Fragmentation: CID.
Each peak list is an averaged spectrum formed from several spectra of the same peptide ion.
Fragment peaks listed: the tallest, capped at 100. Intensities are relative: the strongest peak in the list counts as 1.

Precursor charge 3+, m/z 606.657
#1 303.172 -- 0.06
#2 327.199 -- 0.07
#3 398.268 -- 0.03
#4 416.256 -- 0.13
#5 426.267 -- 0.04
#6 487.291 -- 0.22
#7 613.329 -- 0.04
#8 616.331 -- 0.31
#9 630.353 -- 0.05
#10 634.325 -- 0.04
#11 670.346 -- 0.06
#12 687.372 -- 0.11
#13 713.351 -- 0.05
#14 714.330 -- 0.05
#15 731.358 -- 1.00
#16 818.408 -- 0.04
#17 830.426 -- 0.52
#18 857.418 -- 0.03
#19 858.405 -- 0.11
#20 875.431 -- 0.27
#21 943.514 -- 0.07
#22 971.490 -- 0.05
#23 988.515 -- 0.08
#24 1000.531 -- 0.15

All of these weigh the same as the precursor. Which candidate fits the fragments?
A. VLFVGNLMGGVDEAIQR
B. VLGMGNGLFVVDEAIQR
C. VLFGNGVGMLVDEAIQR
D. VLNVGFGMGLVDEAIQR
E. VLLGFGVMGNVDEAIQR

The answer is D. In terms of matched b and y ions, the counts are 8 for A, 7 for B, 10 for C, 15 for D and 7 for E.

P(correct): 0.99
Assignments: y(2) at 303.17 | b(3) at 327.20 | a(4) at 398.27 | y(3) at 416.26 | b(4) at 426.27 | y(4) at 487.29 | b(6)-17 at 613.33 | y(5) at 616.33 | b(6) at 630.35 | b(7)-17 at 670.35 | b(7) at 687.37 | y(6)-18 at 713.35 | y(6)-17 at 714.33 | y(6) at 731.36 | b(8) at 818.41 | y(7) at 830.43 | b(9)-18 at 857.42 | b(9)-17 at 858.41 | b(9) at 875.43 | y(8) at 943.51 | b(10)-17 at 971.49 | b(10) at 988.52 | y(9) at 1000.53